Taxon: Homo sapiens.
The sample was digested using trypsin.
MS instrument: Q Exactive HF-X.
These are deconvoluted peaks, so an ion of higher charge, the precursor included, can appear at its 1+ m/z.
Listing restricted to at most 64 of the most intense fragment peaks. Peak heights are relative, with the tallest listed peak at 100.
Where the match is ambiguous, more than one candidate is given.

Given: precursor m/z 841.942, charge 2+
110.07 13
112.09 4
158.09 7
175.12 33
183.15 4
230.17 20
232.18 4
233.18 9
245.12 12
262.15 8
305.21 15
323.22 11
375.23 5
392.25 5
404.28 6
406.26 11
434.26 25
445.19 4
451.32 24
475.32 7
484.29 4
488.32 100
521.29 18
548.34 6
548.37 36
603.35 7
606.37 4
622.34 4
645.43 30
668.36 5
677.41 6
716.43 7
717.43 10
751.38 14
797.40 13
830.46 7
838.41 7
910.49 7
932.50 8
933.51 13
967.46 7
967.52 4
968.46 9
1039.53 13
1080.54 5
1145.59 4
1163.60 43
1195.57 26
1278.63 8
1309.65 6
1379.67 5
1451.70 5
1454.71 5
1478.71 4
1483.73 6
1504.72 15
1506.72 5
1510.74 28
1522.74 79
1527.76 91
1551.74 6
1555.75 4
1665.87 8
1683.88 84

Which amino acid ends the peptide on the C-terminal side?
The residue is arginine (R).

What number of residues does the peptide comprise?
Number of residues: 12.

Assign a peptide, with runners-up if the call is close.
(+304.21)-TDTESELDLISR
Chance of being right: 0.99

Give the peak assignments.
175.12: y(1) +R
262.15: y(2) +S
375.23: y(3) +I
488.32: y(4) +L
603.35: y(5) +D
716.43: y(6) +L
932.50: y(8) +SE
406.26: b(1) +(+304.21)-T
521.29: b(2) +D
622.34: b(3) +T
751.38: b(4) +E
838.41: b(5) +S
967.46: b(6) +E
1080.54: b(7) +L
1195.57: b(8) +D
158.09: y(1)-NH3
245.12: y(2)-NH3
445.19: internal SELD
112.09: imm(R-NH3)
305.21: intact tag

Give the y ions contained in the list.
y1, y2, y3, y4, y5, y6 and y8.

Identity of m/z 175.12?
m/z 175.12 represents y(1), namely the last residue (R), charge 1+.

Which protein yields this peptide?
C-1-tetrahydrofolate synthase, cytoplasmic (MTHFD1, P11586), residues 761 to 772.

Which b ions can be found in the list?
b1, b2, b3, b4, b5, b6, b7 and b8.